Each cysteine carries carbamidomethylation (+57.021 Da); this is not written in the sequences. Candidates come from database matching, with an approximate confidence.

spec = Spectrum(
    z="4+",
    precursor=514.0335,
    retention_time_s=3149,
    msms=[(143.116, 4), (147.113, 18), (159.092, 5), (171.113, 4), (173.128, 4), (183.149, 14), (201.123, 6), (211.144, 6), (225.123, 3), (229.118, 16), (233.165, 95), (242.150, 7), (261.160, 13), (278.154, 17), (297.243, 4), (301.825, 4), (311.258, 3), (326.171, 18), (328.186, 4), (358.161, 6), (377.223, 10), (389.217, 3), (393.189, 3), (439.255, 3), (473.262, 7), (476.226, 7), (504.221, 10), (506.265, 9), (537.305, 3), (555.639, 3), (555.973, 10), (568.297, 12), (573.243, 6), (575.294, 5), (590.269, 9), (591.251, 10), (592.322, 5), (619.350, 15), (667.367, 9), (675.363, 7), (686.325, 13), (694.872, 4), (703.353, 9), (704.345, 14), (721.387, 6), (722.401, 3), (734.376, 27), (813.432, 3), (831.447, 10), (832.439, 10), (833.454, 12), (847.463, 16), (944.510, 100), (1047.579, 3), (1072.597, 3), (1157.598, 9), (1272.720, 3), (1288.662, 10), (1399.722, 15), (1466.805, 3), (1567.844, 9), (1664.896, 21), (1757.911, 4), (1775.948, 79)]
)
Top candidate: FIQPTGHSLKPLDIEVMK
Posterior probability: 99%
Modifications: none
Chemical formula: C94H153N23O26S
Intensity explained: 70%
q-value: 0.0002
Protein match: Septin-type G domain-containing protein (SMACR_00919, A0A8S8ZRU6)
Taxon: Sordaria macrospora
Residues the ladder does not order: F1-I2, G6-H7, S8-L9
Explained peaks: y8 (944.510), a2 (233.165), b16 (1775.948), y6 (734.376), y15 (1664.896), int. PLD (326.171), y1 (147.113), y2 (278.154), y7 (847.463), int. LD (229.118), y5 (619.350), int. PL-CO (183.149), b2 (261.160), int. PLDIE (568.297), y3 (377.223), y14 (1567.844), y4 (506.265), int. PLDIEV (667.367), int. IQ (242.150), int. PL (211.144), int. DIE (358.161), int. SL (201.123), int. SL-CO (173.128), y11 (1272.720), y15+++ (555.639), int. PLDI (439.255), y9 (1072.597), y13 (1466.805), b3 (389.217), int. PTGH (393.189)

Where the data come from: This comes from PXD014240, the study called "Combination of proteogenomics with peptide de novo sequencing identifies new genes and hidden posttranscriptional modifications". Material from Sordaria macrospora was analysed. Experimental condition: strain: R19027 (wild type); genotype: wild type; genome: PRJNA391581; material: mycelium; time: 7 days; medium: BMM liquid medium; method: trypsin digestion, pH 8. Protein cleavage by trypsin.